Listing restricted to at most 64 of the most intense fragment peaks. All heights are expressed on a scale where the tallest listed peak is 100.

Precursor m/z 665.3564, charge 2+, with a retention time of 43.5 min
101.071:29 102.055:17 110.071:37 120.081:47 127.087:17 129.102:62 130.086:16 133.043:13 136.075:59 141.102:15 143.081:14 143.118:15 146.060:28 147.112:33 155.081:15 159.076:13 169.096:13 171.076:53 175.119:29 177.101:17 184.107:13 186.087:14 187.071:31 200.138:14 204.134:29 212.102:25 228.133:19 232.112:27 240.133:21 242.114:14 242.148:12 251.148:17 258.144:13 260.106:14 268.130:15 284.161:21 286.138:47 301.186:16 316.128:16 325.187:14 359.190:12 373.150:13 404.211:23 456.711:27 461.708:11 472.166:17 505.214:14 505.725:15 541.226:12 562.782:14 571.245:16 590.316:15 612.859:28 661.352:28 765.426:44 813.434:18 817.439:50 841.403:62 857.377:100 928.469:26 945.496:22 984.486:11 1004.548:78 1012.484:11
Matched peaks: 147.112 is y1+ | 404.211 is y3+ | 590.316 is y5+ | 661.352 is y6+ | 817.439 is y8+ | 945.496 is y9+ | 187.071 is b2+ | 286.138 is b3+ | 129.102 is y1-H2O+ | 130.086 is y1-NH3+ | 928.469 is y9-NH3+ | 268.130 is b3-H2O+ | 102.055 is a1+ | 159.076 is a2+ | 258.144 is a3+ | 228.133 is internal GVA | 101.071 is Imm-Q
Peptide matches:
1. EGVVQGVASVAE(+57.02)K: 55%
2. other: 45%

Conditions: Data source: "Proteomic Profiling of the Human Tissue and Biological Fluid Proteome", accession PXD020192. Taxonomy: Homo sapiens. Proteins were subjected to digestion with trypsin. Fragmentation: HCD; instrument: Q Exactive HF.